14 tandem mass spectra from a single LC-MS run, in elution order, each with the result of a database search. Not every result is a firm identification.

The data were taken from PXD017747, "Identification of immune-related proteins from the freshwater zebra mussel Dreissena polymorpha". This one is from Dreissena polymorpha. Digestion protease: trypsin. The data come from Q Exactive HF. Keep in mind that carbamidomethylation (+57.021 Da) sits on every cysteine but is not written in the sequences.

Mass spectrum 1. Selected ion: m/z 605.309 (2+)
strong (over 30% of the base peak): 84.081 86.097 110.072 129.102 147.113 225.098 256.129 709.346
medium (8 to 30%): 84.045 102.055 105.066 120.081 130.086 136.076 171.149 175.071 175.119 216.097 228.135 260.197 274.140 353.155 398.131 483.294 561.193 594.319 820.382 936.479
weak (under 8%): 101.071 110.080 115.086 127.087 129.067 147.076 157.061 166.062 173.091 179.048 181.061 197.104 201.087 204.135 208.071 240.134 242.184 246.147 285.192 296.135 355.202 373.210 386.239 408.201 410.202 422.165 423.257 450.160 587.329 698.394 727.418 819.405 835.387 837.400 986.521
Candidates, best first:
* SSVVQN[Deamidated]GNYIK [98%]
Fragment matches: 84.045 imm. Q-NH3, 84.081 imm. K-NH3, 86.097 imm. L/I, 101.071 imm. Q, 129.102 y1-H2O, 130.086 y1-NH3, 136.076 imm. Y, 147.076 a2, 147.113 y1, 157.061 b2-H2O, 175.071 b2, 228.135 internal VQ, 242.184 y2-H2O, 246.147 a3, 256.129 b3-H2O, 260.197 y2, 274.140 b3, 355.202 b4-H2O, 373.210 b4, 423.257 y3, 450.160 internal N[Deamidated]GNY, 594.319 y5, 709.346 y6, 820.382 y7-NH3, 837.400 y7, 936.479 y8

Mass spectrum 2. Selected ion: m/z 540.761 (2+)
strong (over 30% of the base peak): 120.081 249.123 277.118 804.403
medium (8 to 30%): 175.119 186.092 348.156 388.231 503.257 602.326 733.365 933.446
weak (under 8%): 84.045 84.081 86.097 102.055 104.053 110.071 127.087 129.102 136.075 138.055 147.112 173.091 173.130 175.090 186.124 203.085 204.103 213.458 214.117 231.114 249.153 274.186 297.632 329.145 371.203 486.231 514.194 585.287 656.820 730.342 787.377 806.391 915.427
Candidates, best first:
* FEAMVDNVR [75%]
* something unlisted [25%]
Fragment matches: 84.045 imm. E-H2O, 102.055 imm. E, 104.053 imm. M, 120.081 imm. F, 175.090 internal AM-CO, 175.119 y1, 186.124 internal NV-CO, 203.085 internal AM, 214.117 internal NV, 249.123 a2, 274.186 y2, 277.118 b2, 329.145 internal VDN, 348.156 b3, 371.203 y3-NH3, 388.231 y3, 486.231 y4-NH3, 503.257 y4, 602.326 y5, 733.365 y6, 787.377 y7-NH3, 804.403 y7, 915.427 y8-H2O, 933.446 y8

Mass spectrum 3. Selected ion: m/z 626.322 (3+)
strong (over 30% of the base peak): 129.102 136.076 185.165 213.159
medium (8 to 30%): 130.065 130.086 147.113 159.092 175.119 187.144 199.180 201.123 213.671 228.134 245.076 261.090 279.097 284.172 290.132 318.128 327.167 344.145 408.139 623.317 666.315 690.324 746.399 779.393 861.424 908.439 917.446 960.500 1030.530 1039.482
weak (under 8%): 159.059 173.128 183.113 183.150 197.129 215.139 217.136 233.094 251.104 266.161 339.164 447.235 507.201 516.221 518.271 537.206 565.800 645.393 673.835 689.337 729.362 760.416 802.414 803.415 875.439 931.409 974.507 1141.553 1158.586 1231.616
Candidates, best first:
* VIYDEVQLNLGN[Deamidated]AYHK [65%]
* VIYDEVQLN[Deamidated]LGNAYHK [30%]
The site of the modification is ambiguous.
Fragment matches, taking the likeliest candidate: 129.102 y1-H2O, 130.086 y1-NH3, 136.076 imm. Y, 147.113 y1, 185.165 a2, 213.159 b2, 266.161 y2-H2O, 284.172 y2, 344.145 internal DEV, 408.139 internal YDE, 447.235 y3, 518.271 y4, 690.324 y6, 917.446 y8, 960.500 b8, 1030.530 y9, 1141.553 y10-NH3, 1158.586 y10

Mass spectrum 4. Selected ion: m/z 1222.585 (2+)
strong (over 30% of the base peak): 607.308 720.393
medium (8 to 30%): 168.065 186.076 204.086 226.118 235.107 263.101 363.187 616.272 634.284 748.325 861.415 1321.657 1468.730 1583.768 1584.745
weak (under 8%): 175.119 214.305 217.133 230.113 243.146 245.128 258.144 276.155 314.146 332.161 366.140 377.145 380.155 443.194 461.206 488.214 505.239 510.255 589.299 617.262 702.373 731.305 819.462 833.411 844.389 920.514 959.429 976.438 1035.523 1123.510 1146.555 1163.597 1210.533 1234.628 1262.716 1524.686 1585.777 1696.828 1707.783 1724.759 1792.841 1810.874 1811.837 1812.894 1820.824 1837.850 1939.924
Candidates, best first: no confident match

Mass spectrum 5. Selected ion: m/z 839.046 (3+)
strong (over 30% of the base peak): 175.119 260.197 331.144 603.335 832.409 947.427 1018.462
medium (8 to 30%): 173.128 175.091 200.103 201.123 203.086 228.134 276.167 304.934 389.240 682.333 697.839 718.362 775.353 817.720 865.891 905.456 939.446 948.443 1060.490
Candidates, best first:
* MAQFSLNLNCGNFADNN[Deamidated]DVELK [85%]
* something unlisted [15%]
Fragment matches: 173.128 internal SL-CO, 175.091 a2, 200.103 internal AQ, 201.123 internal SL, 203.086 b2, 228.134 internal LN, 260.197 y2, 331.144 b3, 389.240 y3, 603.335 y5, 718.362 y6, 832.409 y7, 905.456 b8, 947.427 y8, 1018.462 y9

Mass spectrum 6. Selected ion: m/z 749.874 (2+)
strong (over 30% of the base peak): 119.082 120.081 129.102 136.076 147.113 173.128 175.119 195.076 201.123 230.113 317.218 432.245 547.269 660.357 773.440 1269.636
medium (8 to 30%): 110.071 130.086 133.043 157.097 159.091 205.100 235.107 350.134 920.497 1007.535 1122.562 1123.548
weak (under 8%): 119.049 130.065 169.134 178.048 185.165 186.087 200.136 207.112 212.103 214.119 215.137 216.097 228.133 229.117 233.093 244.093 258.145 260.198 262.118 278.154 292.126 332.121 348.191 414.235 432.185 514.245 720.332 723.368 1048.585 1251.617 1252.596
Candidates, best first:
* TQFDSFLLDN[Deamidated]GLK [99%]
Fragment matches: 120.081 imm. F, 129.102 y1-H2O, 130.086 y1-NH3, 147.113 y1, 201.123 internal LD-CO, 207.112 internal SF-CO, 212.103 b2-H2O, 229.117 internal LD, 230.113 b2, 235.107 internal SF, 260.198 y2, 317.218 y3, 332.121 internal FDS-H2O, 348.191 internal SFL, 350.134 internal FDS, 414.235 y4-H2O, 432.245 y4, 547.269 y5, 660.357 y6, 773.440 y7, 920.497 y8, 1007.535 y9, 1122.562 y10, 1251.617 y11-H2O, 1252.596 y11-NH3, 1269.636 y11

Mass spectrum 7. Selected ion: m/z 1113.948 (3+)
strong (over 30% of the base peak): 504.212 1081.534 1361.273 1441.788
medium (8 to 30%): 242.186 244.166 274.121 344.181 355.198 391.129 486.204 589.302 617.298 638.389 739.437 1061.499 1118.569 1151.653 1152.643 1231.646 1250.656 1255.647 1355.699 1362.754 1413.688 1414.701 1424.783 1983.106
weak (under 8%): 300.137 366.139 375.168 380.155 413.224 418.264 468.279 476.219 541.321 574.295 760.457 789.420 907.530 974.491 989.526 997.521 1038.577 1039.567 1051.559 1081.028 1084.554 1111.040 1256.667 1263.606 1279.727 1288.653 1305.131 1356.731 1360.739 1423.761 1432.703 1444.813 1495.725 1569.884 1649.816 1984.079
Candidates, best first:
* LCTEIPEKLGLTPAMLKPLIENDTLESAIK selected as M+2 [60%]
* something unlisted [40%]
Fragment matches: 242.186 y2-H2O, 274.121 b2, 300.137 internal PAM, 344.181 internal TEI, 355.198 internal PEK, 375.168 b3, 391.129 internal CTE, 413.224 internal PAML, 418.264 y4, 468.279 internal IPEK, 476.219 a4, 486.204 b4-H2O, 504.212 b4, 589.302 a5, 617.298 b5, 638.389 internal PEKLGL, 1084.554 b9, 1355.699 b12, 1361.273 y25²⁺, 1424.783 y13-H2O, 1983.106 y18

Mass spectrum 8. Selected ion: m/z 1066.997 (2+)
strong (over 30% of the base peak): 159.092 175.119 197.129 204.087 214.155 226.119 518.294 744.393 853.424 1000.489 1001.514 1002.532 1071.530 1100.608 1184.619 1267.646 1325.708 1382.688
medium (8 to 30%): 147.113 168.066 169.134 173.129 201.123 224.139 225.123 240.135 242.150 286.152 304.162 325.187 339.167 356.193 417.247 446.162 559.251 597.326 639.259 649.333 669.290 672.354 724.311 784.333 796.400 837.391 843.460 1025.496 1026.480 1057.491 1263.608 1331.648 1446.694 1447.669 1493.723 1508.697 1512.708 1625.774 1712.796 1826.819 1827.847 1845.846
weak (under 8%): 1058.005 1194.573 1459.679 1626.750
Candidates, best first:
* QLNSNEDM[Oxidation]LAFGFMTLER selected as M+1 [99%]
Fragment matches: 175.119 y1, 214.155 a2, 224.139 b2-H2O, 225.123 b2-NH3, 242.150 b2, 286.152 y2-H2O, 304.162 y2, 339.167 b3-NH3, 356.193 b3, 417.247 y3, 518.294 y4, 649.333 y5, 669.290 b6-NH3, 796.400 y6, 853.424 y7, 1000.489 y8, 1057.491 parent-H2O²⁺, 1071.530 y9, 1184.619 y10, 1267.646 y11-CH4SO, 1331.648 y11, 1625.774 y14-CH4SO, 1712.796 y15-CH4SO

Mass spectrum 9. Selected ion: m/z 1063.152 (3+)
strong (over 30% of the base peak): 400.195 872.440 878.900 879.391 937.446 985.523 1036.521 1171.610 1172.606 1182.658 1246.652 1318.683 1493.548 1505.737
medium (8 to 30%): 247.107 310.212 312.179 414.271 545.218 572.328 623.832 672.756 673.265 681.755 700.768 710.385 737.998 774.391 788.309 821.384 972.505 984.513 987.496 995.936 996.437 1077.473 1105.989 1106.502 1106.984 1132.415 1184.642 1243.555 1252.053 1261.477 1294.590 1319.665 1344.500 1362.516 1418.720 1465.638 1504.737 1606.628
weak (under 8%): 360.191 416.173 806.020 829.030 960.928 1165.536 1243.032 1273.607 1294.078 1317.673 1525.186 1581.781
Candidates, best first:
* MFN[Ammonia-loss]EPQGCGEQTMIYTAPIVYGM[Oxidation]YFLK [20%]
* MFNEPQGCGEQ[Ammonia-loss]TMIYTAPIVYGM[Oxidation]YFLK [10%]
* MFNEPQ[Ammonia-loss]GCGEQTMIYTAPIVYGM[Oxidation]YFLK [5%]
* something unlisted [65%]
The site of the modification is ambiguous.
Fragment matches, taking the likeliest candidate: 310.212 internal PIV, 623.832 y10²⁺, 710.385 y6-CH4SO, 774.391 y6, 937.446 y7, 1036.521 y8, 1182.658 y10-CH4SO, 1246.652 y10, 1261.477 b11, 1317.673 y11, 1344.500 b12-H2O, 1362.516 b12, 1418.720 y12, 1493.548 b13, 1581.781 y13, 1606.628 b14

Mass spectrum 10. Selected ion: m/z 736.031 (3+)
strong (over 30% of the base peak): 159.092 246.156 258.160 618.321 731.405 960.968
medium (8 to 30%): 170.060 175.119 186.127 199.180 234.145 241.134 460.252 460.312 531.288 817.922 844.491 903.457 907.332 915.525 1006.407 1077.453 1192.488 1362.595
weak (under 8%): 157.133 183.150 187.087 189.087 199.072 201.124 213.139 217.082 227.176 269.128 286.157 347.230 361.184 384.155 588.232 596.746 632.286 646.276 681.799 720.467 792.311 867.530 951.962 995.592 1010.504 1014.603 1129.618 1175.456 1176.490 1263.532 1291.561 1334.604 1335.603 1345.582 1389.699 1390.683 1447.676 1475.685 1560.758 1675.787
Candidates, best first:
* WVDGNPISADDVALLSAVDAR with a sodium ion in place of a proton (+21.982 Da) (unlocalised) [90%]
Fragment matches: 159.092 imm. W, 175.119 y1, 199.180 internal LL-CO, 201.124 internal IS, 227.176 internal LL, 246.156 y2, 258.160 a2, 286.157 b2, 361.184 y3, 384.155 internal DGNP, 460.252 y4, 531.288 y5, 618.321 y6, 731.405 y7, 817.922 y16²⁺, 844.491 y8, 903.457 y18²⁺, 915.525 y9, 951.962 y19-H2O²⁺, 960.968 y19²⁺, 1010.504 y20²⁺, 1014.603 y10, 1077.453 b10, 1129.618 y11, 1175.456 b11-NH3, 1192.488 b11, 1291.561 b12, 1334.604 a13, 1335.603 a13+i, 1345.582 b13-NH3, 1362.595 b13, 1447.676 a14, 1475.685 b14, 1675.787 b16

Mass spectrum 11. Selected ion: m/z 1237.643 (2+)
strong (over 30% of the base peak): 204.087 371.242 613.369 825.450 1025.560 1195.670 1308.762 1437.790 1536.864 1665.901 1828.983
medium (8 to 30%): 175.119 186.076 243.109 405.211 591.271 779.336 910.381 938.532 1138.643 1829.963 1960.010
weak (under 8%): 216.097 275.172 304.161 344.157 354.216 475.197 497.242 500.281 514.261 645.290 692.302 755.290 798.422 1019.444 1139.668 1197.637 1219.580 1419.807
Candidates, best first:
* VATNQMYEVELGLSLPDLEPVR selected as M+1 [99%]
Fragment matches: 175.119 y1, 216.097 internal TN, 243.109 internal NQ, 344.157 internal TNQ, 354.216 y3-NH3, 371.242 y3, 475.197 internal TNQM, 497.242 b5-NH3, 500.281 y4, 514.261 b5, 613.369 y5, 645.290 b6, 825.450 y7, 938.532 y8, 1019.444 b9-NH3, 1025.560 y9, 1138.643 y10, 1195.670 y11, 1308.762 y12, 1419.807 y13-H2O, 1437.790 y13, 1536.864 y14, 1665.901 y15, 1828.983 y16, 1960.010 y17

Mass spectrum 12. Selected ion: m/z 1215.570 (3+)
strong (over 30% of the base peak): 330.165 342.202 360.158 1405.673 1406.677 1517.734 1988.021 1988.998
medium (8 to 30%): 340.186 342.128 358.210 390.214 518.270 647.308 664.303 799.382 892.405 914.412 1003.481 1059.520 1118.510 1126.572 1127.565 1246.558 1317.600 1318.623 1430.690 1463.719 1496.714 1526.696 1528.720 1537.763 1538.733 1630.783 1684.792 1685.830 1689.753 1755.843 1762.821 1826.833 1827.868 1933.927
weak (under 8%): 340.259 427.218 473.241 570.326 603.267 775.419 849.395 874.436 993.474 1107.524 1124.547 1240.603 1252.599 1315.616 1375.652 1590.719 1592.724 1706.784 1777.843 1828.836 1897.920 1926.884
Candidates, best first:
* DMLLDPELSSAVDIFGIHYSSTQSN[Deamidated]M[Oxidation]GSLQWGK selected as M+1 [60%]
* DMLLDPELSSAVDIFGIHYSSTQ[Deamidated]SNM[Oxidation]GSLQWGK selected as M+1 [20%]
* DMLLDPELSSAVDIFGIHYSSTQSNM[Oxidation]GSLQWGK selected as M+2 [10%]
The extra dalton could be deamidation or an isotope peak.
Fragment matches, taking the likeliest candidate: 330.165 internal ELS, 340.186 internal PEL, 342.128 internal DPE, 342.202 internal LLD, 360.158 b3, 390.214 y3, 427.218 internal PELS, 473.241 b4, 518.270 y4, 775.419 y7, 914.412 y16²⁺, 1315.616 y24²⁺, 1406.677 y26-H2O²⁺, 1496.714 y28-CH4SO²⁺, 1528.720 y28²⁺, 1685.830 b16-H2O, 1755.843 y32-H2O²⁺

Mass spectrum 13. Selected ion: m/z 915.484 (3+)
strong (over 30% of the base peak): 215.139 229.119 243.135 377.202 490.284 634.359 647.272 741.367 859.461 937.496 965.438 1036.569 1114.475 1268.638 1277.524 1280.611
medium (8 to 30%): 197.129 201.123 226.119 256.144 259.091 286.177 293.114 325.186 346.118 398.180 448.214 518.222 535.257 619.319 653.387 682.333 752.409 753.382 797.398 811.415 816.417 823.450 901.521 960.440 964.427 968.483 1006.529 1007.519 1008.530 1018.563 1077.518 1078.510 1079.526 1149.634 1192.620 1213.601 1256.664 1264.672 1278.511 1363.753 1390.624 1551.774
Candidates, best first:
* KTGAYLPGAYEEVVDIVNAYVLTEK selected as M+2 [99%]
Fragment matches: 226.119 internal PGA, 286.177 y5-H2O²⁺, 377.202 y3, 448.214 internal VNAY, 490.284 y4, 518.222 internal PGAYE, 634.359 b6, 752.409 y6, 797.398 b15²⁺, 823.450 y7, 859.461 b9, 937.496 y8, 1006.529 y18²⁺, 1018.563 y9-H2O, 1036.569 y9, 1149.634 y10, 1264.672 y11, 1280.611 b12, 1363.753 y12

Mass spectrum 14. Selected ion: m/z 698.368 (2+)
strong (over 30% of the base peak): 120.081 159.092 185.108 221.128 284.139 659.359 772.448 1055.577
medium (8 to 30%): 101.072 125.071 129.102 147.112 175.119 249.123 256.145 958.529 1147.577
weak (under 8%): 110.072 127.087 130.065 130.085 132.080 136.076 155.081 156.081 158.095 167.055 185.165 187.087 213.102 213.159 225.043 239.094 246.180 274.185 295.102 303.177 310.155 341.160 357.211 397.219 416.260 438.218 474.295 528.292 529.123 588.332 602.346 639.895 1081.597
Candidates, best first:
* [Delta:H(2)C(2)]-GAWPWIGWIGAR [80%]
* something unlisted [20%]
Fragment matches: 127.087 a2, 155.081 b2, 158.095 y1-NH3, 159.092 imm. W, 175.119 y1, 256.145 internal WP-CO, 284.139 internal WP, 303.177 y3, 341.160 b3, 416.260 y4, 438.218 b4, 528.292 y9²⁺, 602.346 y5, 659.359 y6, 772.448 y7, 958.529 y8, 1055.577 y9